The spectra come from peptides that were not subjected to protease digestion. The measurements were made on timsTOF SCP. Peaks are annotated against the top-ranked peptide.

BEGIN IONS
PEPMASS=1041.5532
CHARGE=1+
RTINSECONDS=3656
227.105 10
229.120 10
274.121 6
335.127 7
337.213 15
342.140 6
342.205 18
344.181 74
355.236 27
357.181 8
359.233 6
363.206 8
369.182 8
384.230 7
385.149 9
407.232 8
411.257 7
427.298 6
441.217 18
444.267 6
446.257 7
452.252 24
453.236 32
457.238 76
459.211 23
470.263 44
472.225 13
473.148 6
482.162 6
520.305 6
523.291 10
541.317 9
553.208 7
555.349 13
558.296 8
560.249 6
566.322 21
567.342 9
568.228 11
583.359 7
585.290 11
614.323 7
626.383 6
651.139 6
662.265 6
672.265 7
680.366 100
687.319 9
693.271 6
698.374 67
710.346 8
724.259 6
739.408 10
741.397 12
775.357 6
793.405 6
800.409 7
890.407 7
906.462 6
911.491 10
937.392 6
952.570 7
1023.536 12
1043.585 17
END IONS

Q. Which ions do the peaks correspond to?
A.
227.105,internal-PE
229.120,y2-H2O
342.205,internal-LLD
344.181,y3
355.236,b3
452.252,b4-H2O
453.236,b4-NH3
457.238,internal-LDLD
459.211,y4
470.263,b4
566.322,b5-NH3
680.366,b6-H2O
687.319,y6
698.374,b6
800.409,y7
906.462,b8-H2O
1023.536,parent-H2O

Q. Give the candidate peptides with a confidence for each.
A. QLLDLDPEV, 95%; or EVLQIDPEV, 5%
More than one peptide fits the precursor and some of the fragments.

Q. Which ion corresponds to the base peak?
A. Identity of m/z 680.366: b6-H2O - the first 6 residues (QLLDLD), charge 1+ after loss of water.

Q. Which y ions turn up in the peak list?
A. y3, y4, y6 and y7.

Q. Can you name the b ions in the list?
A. b3, b4 and b6.